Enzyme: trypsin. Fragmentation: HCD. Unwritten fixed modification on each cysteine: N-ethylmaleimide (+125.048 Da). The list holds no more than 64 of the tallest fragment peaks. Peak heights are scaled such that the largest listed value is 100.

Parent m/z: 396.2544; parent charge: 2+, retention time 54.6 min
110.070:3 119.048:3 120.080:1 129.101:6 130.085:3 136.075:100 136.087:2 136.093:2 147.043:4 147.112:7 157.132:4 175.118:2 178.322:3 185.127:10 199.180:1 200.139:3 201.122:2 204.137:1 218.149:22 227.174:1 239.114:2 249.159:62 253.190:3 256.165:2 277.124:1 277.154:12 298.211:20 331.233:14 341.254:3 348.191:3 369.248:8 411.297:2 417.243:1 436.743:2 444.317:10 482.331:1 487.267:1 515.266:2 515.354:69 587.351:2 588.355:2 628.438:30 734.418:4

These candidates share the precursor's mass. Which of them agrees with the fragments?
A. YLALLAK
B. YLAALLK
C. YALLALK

Choice A (YLALLAK).

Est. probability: 0.99
Fragment annotation: 129.101 [y(1)-H2O] | 130.085 [y(1)-NH3] | 136.075 [imm(Y)] | 147.112 [y(1)] | 157.132 [internal LA-CO] | 185.127 [internal LA] | 199.180 [internal LL-CO] | 200.139 [y(2)-H2O] | 201.122 [y(2)-NH3] | 218.149 [y(2)] | 227.174 [internal LL] | 249.159 [a(2)] | 277.154 [b(2)] | 298.211 [internal LAL] | 331.233 [y(3)] | 348.191 [b(3)] | 369.248 [internal ALLA] | 411.297 [internal LALL] | 444.317 [y(4)] | 515.354 [y(5)] | 628.438 [y(6)]